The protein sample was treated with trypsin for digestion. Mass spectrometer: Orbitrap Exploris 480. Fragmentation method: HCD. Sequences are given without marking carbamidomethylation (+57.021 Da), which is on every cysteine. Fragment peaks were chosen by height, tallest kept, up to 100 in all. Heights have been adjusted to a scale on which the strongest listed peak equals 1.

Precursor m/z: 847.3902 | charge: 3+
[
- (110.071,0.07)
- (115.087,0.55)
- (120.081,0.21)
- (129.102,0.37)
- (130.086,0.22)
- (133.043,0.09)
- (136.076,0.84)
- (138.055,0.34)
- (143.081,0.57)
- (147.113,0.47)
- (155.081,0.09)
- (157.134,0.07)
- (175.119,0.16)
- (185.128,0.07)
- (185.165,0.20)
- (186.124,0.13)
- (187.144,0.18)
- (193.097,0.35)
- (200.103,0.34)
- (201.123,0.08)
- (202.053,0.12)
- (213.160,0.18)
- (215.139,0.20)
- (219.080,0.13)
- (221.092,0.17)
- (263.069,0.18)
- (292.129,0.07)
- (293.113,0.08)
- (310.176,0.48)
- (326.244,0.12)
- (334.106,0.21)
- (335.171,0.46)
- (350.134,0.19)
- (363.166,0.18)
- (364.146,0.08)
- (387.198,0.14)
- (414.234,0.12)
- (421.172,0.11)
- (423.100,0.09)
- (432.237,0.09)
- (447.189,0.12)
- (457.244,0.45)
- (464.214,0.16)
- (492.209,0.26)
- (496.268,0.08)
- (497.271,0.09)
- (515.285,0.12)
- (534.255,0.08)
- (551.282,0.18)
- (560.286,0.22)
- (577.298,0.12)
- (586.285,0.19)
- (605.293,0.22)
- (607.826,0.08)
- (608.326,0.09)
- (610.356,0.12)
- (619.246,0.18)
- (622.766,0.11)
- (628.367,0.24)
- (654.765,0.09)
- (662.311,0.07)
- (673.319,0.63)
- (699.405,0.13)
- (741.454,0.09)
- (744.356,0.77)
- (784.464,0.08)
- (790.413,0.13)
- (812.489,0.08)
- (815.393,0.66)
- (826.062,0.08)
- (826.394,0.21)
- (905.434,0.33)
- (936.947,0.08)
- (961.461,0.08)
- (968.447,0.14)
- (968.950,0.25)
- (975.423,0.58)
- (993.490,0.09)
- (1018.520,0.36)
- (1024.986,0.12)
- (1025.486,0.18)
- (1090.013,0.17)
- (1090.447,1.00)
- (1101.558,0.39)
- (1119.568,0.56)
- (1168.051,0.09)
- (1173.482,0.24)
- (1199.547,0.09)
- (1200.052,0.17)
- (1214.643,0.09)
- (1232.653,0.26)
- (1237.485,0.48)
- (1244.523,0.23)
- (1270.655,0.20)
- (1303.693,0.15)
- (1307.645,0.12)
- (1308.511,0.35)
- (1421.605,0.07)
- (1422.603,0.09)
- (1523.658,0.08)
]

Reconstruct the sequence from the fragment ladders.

The precursor at m/z 847.3902 with charge 3+ has a neutral mass of 2539.149 Da.

With water plus a proton (19.018) as the starting point, the y ladder from the C-terminus reads:
y1 147.113: +128.095 = K
y2 310.176: +163.063 = Y
y3 457.244: +147.068 = F
y4 586.285: +129.041 = E
y5 673.319: +87.034 = S
y6 744.356: +71.037 = A
y7 815.393: +71.037 = A
y8 975.423: +160.030 = C(+57.02)
y9 1090.447: +115.024 = D
y10 1237.485: +147.038 = M(+15.99)
y11 1308.511: +71.026 = A
y12 1421.605: +113.094 = L/I
Subtracting the last y ion from MH+: 1118.55 = unidentified residues

Beginning at a proton (1.007), read the b ions from the N-terminus:
b2 143.081: +142.074 = tentatively A + A
b3 200.103: +57.022 = G
b4 363.166: +163.063 = Y
b5 492.209: +129.043 = E
b6 605.293: +113.084 = L/I
b7 662.311: +57.018 = G
b8 790.413: +128.102 = K
b9 905.434: +115.021 = D
b10 1018.520: +113.086 = L/I
b11 1119.568: +101.048 = T
b12 1232.653: +113.085 = L/I
b13 1303.693: +71.040 = A

What the steps support is <gap 142.074>GYELGKDLTLAM[Oxidation]DCAASEFYK; they leave the rest open. Each L may be isoleucine.

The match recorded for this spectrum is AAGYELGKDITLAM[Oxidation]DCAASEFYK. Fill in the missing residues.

142.074: AA, 142.074 by calculation
Calculated mass 2539.161 Da; observed 2539.149 Da.

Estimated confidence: firm, 99%
Peak annotations: 115.087 (a2), 120.081 (Imm-F), 129.102 (y1-H2O), 130.086 (y1-NH3), 133.043 (Imm-C(cam)), 136.076 (Imm-Y), 143.081 (b2), 147.113 (y1), 157.134 (LA-CO internal), 185.128 (LA internal), 186.124 (GK internal), 187.144 (IT-CO internal), 193.097 (GY-CO internal), 200.103 (b3), 215.139 (IT internal), 219.080 (AM[Oxidation] internal), 221.092 (GY internal), 263.069 (M[Oxidation]D internal), 292.129 (AGY internal), 293.113 (YE internal), 310.176 (y2), 334.106 (AM[Oxidation]D internal), 335.171 (a4), 350.134 (GYE internal), 363.166 (b4), 387.198 (b8-NH3²⁺), 414.234 (LGKD internal), 421.172 (AGYE internal), 423.100 (M[Oxidation]DC internal), 447.189 (LAM[Oxidation]D internal), 457.244 (y3), 464.214 (a5), 492.209 (b5), 551.282 (b11-H2O²⁺), 560.286 (b11²⁺), 577.298 (a6), 586.285 (y4), 605.293 (b6), 607.826 (b12-H2O²⁺), 608.326 (b12-H2O²⁺ iso1), 619.246 (y10²⁺), 622.766 (y11-CH4SO²⁺), 654.765 (y11²⁺), 662.311 (b7), 673.319 (y5), 744.356 (y6), 790.413 (b8), 815.393 (y7), 826.062 (precursor-CH4SO³⁺), 826.394 (precursor-CH4SO³⁺ iso1), 905.434 (b9), 968.447 (y17²⁺), 968.950 (b19-H2O²⁺), 975.423 (y8), 1018.520 (b10), 1024.986 (y18²⁺), 1025.486 (y18²⁺ iso1), 1090.447 (y9), 1101.558 (b11-H2O), 1119.568 (b11), 1173.482 (y10-CH4SO), 1199.547 (y21²⁺), 1200.052 (y21²⁺ iso1), 1214.643 (b12-H2O), 1232.653 (b12), 1237.485 (y10), 1244.523 (y11-CH4SO), 1303.693 (b13), 1308.511 (y11), 1421.605 (y12), 1422.603 (y12 iso1)